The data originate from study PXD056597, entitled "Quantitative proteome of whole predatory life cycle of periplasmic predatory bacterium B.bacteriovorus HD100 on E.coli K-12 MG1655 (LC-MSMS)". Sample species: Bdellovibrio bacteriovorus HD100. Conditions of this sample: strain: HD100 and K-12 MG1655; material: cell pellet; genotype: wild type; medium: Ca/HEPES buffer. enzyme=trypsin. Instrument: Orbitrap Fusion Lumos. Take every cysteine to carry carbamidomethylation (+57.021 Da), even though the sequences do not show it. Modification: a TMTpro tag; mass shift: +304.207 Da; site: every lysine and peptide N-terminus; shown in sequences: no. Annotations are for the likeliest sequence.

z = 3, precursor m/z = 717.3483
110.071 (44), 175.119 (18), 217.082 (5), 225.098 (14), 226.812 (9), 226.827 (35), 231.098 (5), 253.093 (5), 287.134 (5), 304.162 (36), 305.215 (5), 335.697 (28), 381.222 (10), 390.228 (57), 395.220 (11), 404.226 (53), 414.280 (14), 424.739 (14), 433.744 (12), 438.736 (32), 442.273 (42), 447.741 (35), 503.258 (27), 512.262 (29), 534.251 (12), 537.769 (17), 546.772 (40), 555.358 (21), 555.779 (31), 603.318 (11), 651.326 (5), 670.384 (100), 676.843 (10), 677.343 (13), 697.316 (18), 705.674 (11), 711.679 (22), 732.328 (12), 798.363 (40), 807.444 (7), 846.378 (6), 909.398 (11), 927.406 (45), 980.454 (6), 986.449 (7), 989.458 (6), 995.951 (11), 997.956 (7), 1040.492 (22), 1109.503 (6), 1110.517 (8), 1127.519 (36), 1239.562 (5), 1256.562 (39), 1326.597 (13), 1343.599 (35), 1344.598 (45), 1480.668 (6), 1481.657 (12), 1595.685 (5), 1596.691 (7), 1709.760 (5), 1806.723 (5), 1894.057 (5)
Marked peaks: 175.119 -> y1; 304.162 -> y2; 534.251 -> y4; 697.316 -> y5; 798.363 -> y6; 927.406 -> y7; 1040.492 -> y8; 1127.519 -> y9; 1256.562 -> y10; 1343.599 -> y11; 1480.668 -> y12; 1595.685 -> y13; 442.273 -> b1; 555.358 -> b2; 670.384 -> b3; 335.697 -> b3^2+; 807.444 -> b4; 404.226 -> b4^2+; 447.741 -> b5^2+; 512.262 -> b6^2+; 555.779 -> b7^2+; 676.843 -> b9^2+; 287.134 -> y2-NH3; 909.398 -> y7-H2O; 1109.503 -> y9-H2O; 846.378 -> y14-NH3^2+; 395.220 -> b4-H2O^2+; 438.736 -> b5-H2O^2+; 503.258 -> b6-H2O^2+; 546.772 -> b7-H2O^2+; 603.318 -> b8-H2O^2+; 414.280 -> a1; 711.679 -> precursor-NH3^3+; 217.082 -> int(SE); 225.098 -> int(HS); 231.098 -> int(ET); 253.093 -> int(DH); 110.071 -> imm. H; 305.215 -> tag ion; 677.343 -> b9^2+ 13C; 1344.598 -> y11 13C; 1596.691 -> y13 13C
Suggested sequence: HLDHSESLETYTEER [0.99]
Mods: only the fixed ones | Theoretical neutral mass: 2149.0248 Da | Error: -0.8 ppm | Matched intensity: 78% | Bond coverage: 13 of 14 | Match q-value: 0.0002 | Protein: Ribosome-associated protein Y (PSrp-1, Q6MPK4) | Protein positions: 9-23 | Species: Bdellovibrio bacteriovorus | Precursor neutral mass: 2149.023 Da